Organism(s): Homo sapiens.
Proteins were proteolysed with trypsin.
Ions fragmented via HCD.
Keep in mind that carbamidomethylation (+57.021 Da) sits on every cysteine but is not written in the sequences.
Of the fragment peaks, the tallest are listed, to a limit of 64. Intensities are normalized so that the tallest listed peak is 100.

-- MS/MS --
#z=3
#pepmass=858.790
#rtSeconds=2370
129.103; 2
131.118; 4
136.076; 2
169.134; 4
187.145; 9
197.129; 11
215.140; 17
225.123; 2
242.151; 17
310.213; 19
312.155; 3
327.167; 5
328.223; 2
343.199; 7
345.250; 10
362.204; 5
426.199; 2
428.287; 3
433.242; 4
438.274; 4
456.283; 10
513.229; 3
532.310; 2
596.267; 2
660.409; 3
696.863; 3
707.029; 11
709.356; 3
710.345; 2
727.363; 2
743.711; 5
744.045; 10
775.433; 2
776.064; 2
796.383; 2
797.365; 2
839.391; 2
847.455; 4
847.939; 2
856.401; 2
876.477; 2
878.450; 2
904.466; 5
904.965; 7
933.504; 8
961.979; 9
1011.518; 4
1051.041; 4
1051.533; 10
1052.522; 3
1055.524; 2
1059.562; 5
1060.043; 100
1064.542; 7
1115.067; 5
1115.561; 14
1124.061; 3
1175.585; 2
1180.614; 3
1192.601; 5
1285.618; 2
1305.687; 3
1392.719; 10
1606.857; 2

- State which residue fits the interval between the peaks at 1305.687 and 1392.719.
  Difference 87.032, in line with serine (S) (residue mass 87.032).

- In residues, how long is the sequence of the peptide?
  24 residues.

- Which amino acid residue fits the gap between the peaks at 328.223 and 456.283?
  With a residue mass of 128.059, glutamine (Q) matches the gap of 128.060.

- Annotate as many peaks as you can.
  y20(2+) 1060.043
b3-H2O 310.213
internal-LQ 242.151
b2 215.140
y21-NH3(2+) 1115.561
b2-H2O 197.129
b4 456.283
y13 1392.719
y18(2+) 961.979
a2 187.145
y9 933.504
internal-TLQ 343.199
y10 1064.542
y17(2+)+i 904.965
y17(2+) 904.466
y21-H2O(2+) 1115.067
y3 362.204
y11 1192.601
y4 433.242
b4-H2O 438.274
y19(2+) 1011.518
y20-H2O(2+) 1051.041
y21(2+) 1124.061
y12 1305.687
y6 660.409
y13(2+) 696.863
b10-NH3 1052.522
internal-PVD 312.155
internal-PVDNS 513.229
y22(2+) 1180.614
a4 428.287
y8 876.477
b3 328.223
y7 775.433
y1-H2O 129.103
internal-PVDN 426.199
y11-NH3 1175.585
y15 1606.857
y5 532.310

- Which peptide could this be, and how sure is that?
  LTLQPVDNSTISLQMGTN[+0.9840]KVASQK [confident, 99%]

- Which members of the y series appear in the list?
  y3, y4, y5, y6, y7, y8, y9, y10, y11, y12, y13, y15, y17, y18, y19, y20, y21 and y22.

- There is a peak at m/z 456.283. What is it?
  m/z 456.283 represents b4, namely the first 4 residues (LTLQ), charge 1+.

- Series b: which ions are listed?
  b2, b3 and b4.